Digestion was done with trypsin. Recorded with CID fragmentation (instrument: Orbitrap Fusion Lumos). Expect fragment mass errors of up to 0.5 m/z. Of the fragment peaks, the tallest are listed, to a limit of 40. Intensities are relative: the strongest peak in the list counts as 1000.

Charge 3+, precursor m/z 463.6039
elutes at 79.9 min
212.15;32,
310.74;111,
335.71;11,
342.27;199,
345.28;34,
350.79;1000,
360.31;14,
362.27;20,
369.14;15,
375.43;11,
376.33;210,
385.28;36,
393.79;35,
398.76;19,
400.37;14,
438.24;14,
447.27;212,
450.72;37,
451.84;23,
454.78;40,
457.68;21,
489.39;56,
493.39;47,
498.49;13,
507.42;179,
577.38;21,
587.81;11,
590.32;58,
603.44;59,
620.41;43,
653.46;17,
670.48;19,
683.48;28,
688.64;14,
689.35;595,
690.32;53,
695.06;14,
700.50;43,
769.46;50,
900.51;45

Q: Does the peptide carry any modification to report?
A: Yes. The peptide carries the following: a TMT 6/10/11-plex tag on the N-terminus and a TMT 6/10/11-plex tag on K8.

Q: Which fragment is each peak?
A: b4++ = 345.28 | y4++ = 350.79 | y1 = 376.33 | b5++ = 393.79 | a2 = 447.27 | b6++ = 450.72 | y2 = 489.39 | b7++ = 507.42 | b3 = 590.32 | y3 = 603.44 | y4-NH3 = 683.48 | b4 = 689.35 | b4 M+1 = 690.32 | y4 = 700.50 | b5-NH3 = 769.46 | b6 = 900.51

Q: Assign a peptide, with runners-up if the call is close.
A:
* (tmt)-NMDVPNIK(tmt) [99%]

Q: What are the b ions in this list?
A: b3, b4, b5, b6 and b7.

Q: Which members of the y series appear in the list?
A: y1, y2, y3 and y4.